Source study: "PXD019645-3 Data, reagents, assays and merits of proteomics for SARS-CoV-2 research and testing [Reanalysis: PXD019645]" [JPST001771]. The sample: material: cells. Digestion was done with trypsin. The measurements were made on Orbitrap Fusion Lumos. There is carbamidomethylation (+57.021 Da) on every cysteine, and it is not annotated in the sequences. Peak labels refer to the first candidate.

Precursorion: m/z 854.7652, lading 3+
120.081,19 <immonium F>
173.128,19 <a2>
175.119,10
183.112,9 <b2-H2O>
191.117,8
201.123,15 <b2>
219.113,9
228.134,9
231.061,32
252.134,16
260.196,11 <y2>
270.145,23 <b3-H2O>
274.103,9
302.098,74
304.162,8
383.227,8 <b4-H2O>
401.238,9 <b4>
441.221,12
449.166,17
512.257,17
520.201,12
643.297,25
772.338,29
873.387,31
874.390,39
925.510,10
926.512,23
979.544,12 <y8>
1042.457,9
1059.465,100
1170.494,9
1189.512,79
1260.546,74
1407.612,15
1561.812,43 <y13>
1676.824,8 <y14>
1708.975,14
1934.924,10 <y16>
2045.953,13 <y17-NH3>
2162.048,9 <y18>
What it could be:
* VTSIVQEEDPNEELSKDEFILK, probability 0.90
Elemental formula: C112H180N26O42
Error: -0.4 ppm
Intensity explained: 23%
Bonds covered: 7 of 21
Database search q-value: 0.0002
Residues whose order the peaks leave open: V1-T2, S3-I4, V5-Q6, P10-L14, S15-I20, L21-K22